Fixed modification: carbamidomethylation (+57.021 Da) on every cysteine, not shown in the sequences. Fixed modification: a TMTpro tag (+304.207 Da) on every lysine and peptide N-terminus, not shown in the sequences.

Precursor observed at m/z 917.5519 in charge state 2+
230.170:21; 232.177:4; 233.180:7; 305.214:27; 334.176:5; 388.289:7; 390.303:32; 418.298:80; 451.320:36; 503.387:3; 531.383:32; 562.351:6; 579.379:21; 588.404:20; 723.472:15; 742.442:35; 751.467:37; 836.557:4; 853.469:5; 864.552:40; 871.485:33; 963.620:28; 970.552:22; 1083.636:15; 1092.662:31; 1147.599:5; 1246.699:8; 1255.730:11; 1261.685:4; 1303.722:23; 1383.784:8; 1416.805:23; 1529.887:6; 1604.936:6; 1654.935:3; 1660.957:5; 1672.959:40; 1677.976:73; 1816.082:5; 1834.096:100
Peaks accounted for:
  451.320 y1+
  579.379 y2+
  742.442 y3+
  871.485 y4+
  970.552 y5+
  1083.636 y6+
  1246.699 y7+
  1303.722 y8+
  1416.805 y9+
  418.298 b1+
  531.383 b2+
  588.404 b3+
  751.467 b4+
  864.552 b5+
  963.620 b6+
  1092.662 b7+
  1255.730 b8+
  1383.784 b9+
  562.351 y2-NH3+
  853.469 y4-H2O+
  390.303 a1+
  503.387 a2+
  723.472 a4+
  836.557 a5+
  1834.096 precursor+
  334.176 int IGY
  305.214 intact tag
Call: IIGYLVEYQK
Reliability: near certain
Molecular formula: C75[13C]14H142N14[15N]4O22; Calculated monoisotopic mass: 1833.0897 Da; Precursor mass error: -0.3 ppm; Explained intensity: 79%; Backbone bonds with an ion: 9 of 9; Source protein: Titin (TTN, A0A9F5I8Y1); Observed mass: 1833.089 Da; Residues whose order the peaks leave open: none

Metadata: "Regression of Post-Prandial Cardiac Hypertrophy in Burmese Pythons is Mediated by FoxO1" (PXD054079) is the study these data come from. Organism(s): Python bivittatus. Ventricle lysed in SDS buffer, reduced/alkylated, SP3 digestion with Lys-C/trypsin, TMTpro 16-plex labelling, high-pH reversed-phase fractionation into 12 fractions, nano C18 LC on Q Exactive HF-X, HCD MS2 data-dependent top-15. Conditions of this sample: material: heart ventricle tissue; mixed: pooled feeding timepoints (TMT multiplex). enzyme=trypsin. Data were collected on Q Exactive HF-X. Multiply charged fragments may be listed at their singly charged m/z, since the data were charge-deconvoluted.